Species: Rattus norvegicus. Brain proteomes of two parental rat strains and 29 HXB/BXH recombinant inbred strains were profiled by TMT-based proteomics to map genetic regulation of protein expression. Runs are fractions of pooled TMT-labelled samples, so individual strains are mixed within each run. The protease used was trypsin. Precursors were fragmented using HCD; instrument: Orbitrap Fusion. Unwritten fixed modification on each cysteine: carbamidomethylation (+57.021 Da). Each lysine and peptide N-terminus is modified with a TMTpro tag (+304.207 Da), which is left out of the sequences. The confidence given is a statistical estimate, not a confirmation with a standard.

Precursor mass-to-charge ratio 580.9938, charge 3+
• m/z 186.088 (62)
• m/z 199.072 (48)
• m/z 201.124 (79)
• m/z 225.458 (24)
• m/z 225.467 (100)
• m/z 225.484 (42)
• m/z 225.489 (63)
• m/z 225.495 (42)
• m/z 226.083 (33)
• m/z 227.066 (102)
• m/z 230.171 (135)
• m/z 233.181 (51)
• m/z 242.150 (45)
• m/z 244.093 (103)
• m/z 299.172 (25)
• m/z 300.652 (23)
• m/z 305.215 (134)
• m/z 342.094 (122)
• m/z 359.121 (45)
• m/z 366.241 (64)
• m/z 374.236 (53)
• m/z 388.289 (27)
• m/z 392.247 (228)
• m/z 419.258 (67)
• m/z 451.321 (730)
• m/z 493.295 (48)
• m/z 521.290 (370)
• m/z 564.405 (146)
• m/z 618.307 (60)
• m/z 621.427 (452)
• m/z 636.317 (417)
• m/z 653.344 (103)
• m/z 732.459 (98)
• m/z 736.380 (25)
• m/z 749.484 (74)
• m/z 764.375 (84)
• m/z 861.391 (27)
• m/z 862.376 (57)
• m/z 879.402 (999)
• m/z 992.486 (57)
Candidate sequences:
1) SEDQDLQGLK, almost certain
Mods: only the fixed ones | Molecular formula: C62[13C]14H127N15[15N]4O26 | Calculated mass: 1739.9551 Da | Error: +2.6 ppm | Species: Rattus norvegicus | Neutral mass: 1739.960 Da | Order not fixed by the main ion series: none
Fragment ions:
• m/z 186.088 (62) (int(QG))
• m/z 199.072 (48) (?)
• m/z 201.124 (79) (?)
• m/z 225.458 (24) (?)
• m/z 225.467 (100) (?)
• m/z 225.484 (42) (?)
• m/z 225.489 (63) (?)
• m/z 225.495 (42) (?)
• m/z 226.083 (33) (?)
• m/z 227.066 (102) (?)
• m/z 230.171 (135) (?)
• m/z 233.181 (51) (?)
• m/z 242.150 (45) (int(LQ))
• m/z 244.093 (103) (int(DQ))
• m/z 299.172 (25) (int(LQG))
• m/z 300.652 (23) (?)
• m/z 305.215 (134) (intact tag)
• m/z 342.094 (122) (?)
• m/z 359.121 (45) (int(DQD))
• m/z 366.241 (64) (?)
• m/z 374.236 (53) (?)
• m/z 388.289 (27) (?)
• m/z 392.247 (228) (b1)
• m/z 419.258 (67) (?)
• m/z 451.321 (730) (y1)
• m/z 493.295 (48) (a2)
• m/z 521.290 (370) (b2)
• m/z 564.405 (146) (y2)
• m/z 618.307 (60) (b3-H2O)
• m/z 621.427 (452) (y3)
• m/z 636.317 (417) (b3)
• m/z 653.344 (103) (?)
• m/z 732.459 (98) (y4-NH3)
• m/z 736.380 (25) (a4)
• m/z 749.484 (74) (y4)
• m/z 764.375 (84) (b4)
• m/z 861.391 (27) (b5-H2O)
• m/z 862.376 (57) (b5-NH3)
• m/z 879.402 (999) (b5)
• m/z 992.486 (57) (b6)